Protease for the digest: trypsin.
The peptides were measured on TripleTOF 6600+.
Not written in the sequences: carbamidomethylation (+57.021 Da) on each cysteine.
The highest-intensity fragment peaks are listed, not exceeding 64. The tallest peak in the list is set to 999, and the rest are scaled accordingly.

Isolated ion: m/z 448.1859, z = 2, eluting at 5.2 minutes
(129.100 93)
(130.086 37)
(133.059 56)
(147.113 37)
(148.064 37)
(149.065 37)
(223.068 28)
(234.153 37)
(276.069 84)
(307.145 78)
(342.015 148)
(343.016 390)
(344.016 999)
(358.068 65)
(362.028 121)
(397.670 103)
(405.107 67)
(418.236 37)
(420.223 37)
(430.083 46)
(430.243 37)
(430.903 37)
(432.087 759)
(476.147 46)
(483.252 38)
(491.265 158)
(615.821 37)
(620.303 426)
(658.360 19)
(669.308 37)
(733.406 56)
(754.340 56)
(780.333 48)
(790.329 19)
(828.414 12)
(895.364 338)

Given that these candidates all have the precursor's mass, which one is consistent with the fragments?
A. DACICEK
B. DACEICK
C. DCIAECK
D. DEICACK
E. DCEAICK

Which one? E, DCEAICK. Matched b and y ions by option: 2 for A, 5 for B, 5 for C, 3 for D and 9 for E.

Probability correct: 99%
Peak identities:
147.113 y1
307.145 y2
420.223 y3
491.265 y4
620.303 y5
780.333 y6
276.069 b2
405.107 b3
476.147 b4
130.086 y1-17
895.364 p